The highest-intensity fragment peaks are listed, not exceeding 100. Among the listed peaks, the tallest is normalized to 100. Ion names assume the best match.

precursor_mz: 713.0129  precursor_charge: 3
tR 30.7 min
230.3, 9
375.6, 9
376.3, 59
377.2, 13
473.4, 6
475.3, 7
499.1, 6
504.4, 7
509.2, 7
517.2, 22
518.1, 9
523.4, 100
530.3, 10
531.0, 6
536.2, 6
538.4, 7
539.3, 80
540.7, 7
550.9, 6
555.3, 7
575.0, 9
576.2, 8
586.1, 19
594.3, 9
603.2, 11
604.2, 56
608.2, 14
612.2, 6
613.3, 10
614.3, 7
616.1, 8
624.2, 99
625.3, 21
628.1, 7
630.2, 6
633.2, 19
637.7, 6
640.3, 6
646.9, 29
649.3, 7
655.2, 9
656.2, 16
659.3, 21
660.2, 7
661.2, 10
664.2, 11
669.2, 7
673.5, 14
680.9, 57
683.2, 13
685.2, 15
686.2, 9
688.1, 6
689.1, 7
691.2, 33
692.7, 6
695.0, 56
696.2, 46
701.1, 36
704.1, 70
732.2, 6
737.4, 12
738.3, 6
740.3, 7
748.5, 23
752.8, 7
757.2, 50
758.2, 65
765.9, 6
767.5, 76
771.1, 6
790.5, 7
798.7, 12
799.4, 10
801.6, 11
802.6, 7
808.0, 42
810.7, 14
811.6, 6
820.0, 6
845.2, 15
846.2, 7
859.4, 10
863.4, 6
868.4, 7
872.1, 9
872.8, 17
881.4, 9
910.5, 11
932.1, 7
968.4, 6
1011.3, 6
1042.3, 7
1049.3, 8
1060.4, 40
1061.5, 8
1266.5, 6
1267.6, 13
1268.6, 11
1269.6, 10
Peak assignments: y2 = 523.4 | y3 = 624.2 | y7²⁺ = 539.3 | y13²⁺ = 767.5 | b8 = 758.2 | y1 = 376.3 | b6 = 604.2 | b16²⁺ = 757.2 | b17²⁺ = 808.0 | b12 = 1060.4 | b7 or b15²⁺ = 701.1 | y10²⁺ = 646.9 | b16-H2O²⁺ = 748.5 | b5 = 517.2 | y3 13C = 625.3 | b6-H2O = 586.1 | b9 = 845.2 | y14²⁺ = 810.7 | b7-H2O = 683.2 | y1 13C = 377.2 | y4 = 737.4 | y9²⁺ = 603.2 | y15-H2O²⁺ = 859.4 | b5 13C = 518.1 | y8²⁺ = 575.0 | b18²⁺ = 881.4 | y9-H2O²⁺ = 594.3 | b12 13C = 1061.5 | b9 13C = 846.2 | y15²⁺ = 868.4 | b8-H2O = 740.3 | b5-H2O = 499.1 | y4 13C = 738.3
Shortlist:
1. SQDADSPGSSGAPENLTFK[TMT6plex] | 0.99
Modified residues: a TMT 6/10/11-plex tag on K19
Molecular formula: C87[13C]4H142N23[15N]O35
Explained intensity: 55%
Cleavages seen: 12 of 18
Protein: Afadin (AFDN, P55196)
Location: 1774-1792
Taxon: Homo sapiens
Precursor neutral mass: 2136.017 Da
Residues whose order the peaks leave open: S1-A4, P7-G8, P13-N15

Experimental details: Sample from Homo sapiens. Recorded for this sample: material: cells (streptavidin-enriched proximity-labeled proteins); genotype: doxycycline-inducible AT1R-APEX overexpression; extract: biotin-streptavidin enrichment; method: TMT multiplexed labeling, Orbitrap. Digestion: trypsin. For these spectra the fragmentation method was CID. Fragment masses are of low resolution, good to about 0.5 m/z.